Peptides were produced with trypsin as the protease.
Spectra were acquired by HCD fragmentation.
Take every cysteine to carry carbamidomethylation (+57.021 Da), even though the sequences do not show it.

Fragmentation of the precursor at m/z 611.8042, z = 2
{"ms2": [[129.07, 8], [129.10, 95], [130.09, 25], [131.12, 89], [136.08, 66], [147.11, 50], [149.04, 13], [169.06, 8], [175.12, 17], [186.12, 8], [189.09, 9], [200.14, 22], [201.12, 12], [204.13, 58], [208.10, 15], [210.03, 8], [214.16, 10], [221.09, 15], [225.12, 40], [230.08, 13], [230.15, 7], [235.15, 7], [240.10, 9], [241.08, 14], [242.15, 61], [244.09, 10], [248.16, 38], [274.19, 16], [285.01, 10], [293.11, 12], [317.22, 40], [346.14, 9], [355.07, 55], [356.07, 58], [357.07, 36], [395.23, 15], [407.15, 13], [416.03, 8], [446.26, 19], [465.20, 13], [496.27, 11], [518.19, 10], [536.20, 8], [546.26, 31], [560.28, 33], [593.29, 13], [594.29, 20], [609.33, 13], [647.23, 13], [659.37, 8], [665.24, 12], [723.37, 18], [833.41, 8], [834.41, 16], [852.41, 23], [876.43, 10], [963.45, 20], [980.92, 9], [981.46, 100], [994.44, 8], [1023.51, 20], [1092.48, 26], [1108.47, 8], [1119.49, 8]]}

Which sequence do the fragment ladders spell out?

Precursor neutral mass is 1221.594 Da (m/z 611.8042, charge state 2+).

The y-ion series, read from the C-terminus, with a start of 19.018 (water plus a proton):
y1 147.11: +128.09 = K
y2 204.13: +57.02 = G
y3 317.22: +113.09 = L/I
y4 446.26: +129.04 = E
y5 609.33: +163.07 = Y
y6 723.37: +114.04 = N
y7 852.41: +129.04 = E
y8 981.46: +129.05 = E
The last y ion falls 241.14 short of MH+, which corresponds to a gap consistent with L/I + Q

Together the steps give [241.14]EENYELGK, with each open stretch written as its mass. Read L as L or I.

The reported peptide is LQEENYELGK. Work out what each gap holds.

- LQ: calculated 241.143, observed 241.14
Whole peptide: calculated 1221.588 Da, measured 1221.594.

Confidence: almost certain, 99%
Labelled peaks:
- 129.10: y1-H2O
- 130.09: y1-NH3
- 136.08: Y immonium
- 147.11: y1
- 186.12: y2-H2O
- 204.13: y2
- 214.16: a2
- 225.12: b2-NH3
- 242.15: b2
- 244.09: internal EN
- 293.11: internal YE
- 317.22: y3
- 407.15: internal ENY
- 446.26: y4
- 536.20: internal EENY
- 546.26: y9-H2O(2+)
- 609.33: y5
- 723.37: y6
- 852.41: y7
- 963.45: y8-H2O
- 981.46: y8
- 1092.48: y9-NH3